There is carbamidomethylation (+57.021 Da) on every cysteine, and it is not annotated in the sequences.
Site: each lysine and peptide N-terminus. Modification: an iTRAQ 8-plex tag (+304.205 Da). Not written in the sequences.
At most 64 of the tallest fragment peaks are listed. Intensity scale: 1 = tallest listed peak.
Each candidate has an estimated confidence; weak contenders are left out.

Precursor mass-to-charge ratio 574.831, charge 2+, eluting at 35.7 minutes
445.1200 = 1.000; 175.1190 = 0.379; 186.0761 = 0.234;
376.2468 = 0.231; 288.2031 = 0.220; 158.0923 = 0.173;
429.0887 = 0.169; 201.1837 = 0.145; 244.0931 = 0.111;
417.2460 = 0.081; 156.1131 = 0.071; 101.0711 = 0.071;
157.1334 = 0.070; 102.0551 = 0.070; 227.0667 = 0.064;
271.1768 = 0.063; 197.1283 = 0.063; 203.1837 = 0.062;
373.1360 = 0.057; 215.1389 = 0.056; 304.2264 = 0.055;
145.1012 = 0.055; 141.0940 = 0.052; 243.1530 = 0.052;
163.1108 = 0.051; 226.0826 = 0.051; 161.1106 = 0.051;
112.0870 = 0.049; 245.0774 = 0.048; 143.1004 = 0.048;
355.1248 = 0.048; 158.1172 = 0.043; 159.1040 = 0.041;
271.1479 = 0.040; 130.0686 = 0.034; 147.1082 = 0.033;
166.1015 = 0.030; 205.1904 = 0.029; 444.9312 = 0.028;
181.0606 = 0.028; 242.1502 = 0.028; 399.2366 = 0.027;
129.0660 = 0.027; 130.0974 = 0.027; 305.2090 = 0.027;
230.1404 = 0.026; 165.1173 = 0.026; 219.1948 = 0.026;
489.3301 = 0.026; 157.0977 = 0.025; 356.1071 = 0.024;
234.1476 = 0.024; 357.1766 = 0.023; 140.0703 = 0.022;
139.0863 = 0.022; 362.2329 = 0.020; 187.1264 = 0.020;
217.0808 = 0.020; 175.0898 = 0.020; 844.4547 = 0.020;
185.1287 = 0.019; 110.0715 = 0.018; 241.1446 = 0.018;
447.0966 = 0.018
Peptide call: ALQDELR
ID confidence: 60%
Not ruled out: AIQDEIR (35%)
Mass alone cannot separate the I and L versions.
Precursor neutral mass: 1147.647 Da
Assigned peaks, assuming the first:
  101.07 immonium Q
  102.06 immonium E
  112.09 immonium R-NH3
  158.09 y_1-NH3
  175.12 y_1
  271.18 y_2-NH3
  288.20 y_2
  305.21 tag ion
  355.12 int. QDE-H2O
  357.18 int. LQD
  373.14 int. QDE
  376.25 b_1
  399.24 y_3-H2O
  417.25 y_3
  489.33 b_2

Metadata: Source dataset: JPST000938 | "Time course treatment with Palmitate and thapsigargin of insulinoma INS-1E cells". In terms of species, the sample is from Rattus rattus. The sample: material: INS-1E insulinoma cells; strain: INS-1E. Digest: trypsin. The instrument in this experiment was LTQ Orbitrap Velos; ions were fragmented by HCD.